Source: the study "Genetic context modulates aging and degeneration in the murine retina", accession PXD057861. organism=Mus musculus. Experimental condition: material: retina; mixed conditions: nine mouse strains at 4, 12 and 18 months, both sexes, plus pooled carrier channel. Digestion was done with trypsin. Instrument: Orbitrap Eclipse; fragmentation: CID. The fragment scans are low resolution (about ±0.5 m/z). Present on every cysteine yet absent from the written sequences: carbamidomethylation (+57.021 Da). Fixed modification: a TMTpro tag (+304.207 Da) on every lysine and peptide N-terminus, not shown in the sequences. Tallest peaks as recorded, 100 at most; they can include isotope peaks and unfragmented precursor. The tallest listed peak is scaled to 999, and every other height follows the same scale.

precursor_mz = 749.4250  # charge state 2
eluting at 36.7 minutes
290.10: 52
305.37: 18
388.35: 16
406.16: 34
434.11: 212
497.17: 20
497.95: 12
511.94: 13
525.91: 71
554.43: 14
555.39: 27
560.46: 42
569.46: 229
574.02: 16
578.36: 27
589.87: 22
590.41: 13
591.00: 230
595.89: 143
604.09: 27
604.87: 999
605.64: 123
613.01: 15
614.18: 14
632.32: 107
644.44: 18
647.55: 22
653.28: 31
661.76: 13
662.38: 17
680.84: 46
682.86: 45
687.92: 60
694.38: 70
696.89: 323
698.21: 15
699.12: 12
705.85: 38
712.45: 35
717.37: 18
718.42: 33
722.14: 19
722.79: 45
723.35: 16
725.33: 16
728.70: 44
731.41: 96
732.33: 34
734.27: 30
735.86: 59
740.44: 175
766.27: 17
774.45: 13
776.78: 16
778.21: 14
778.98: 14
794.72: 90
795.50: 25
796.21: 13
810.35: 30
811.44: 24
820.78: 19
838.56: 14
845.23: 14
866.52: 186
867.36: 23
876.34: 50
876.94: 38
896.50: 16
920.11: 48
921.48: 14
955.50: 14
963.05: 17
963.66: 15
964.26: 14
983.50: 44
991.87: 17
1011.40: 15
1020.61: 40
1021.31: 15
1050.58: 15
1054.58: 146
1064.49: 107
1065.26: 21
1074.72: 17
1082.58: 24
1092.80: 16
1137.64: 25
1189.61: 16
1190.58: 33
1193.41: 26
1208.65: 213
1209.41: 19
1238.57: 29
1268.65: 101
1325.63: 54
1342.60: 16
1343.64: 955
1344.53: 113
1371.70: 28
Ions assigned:
604.87 b6^2
696.89 b8^2
569.46 b5^2
1208.65 b6
434.11 b1
866.52 b2
740.44 precursor-H2O^2
595.89 b6-H2O^2
1064.49 y8
632.32 y7
290.10 y3
406.16 a1
1190.58 b6-H2O
1137.64 b5
867.36 b2 13C
Candidate: EKPSSAPSS (confidence 99%)
Mods: only the fixed ones | Formula: C52[13C]14H110N12[15N]4O22 | Intensity explained: 43% | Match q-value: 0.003 | Measured neutral mass: 1496.835 Da | Residues the ladder does not order: P3-S5, P7-S8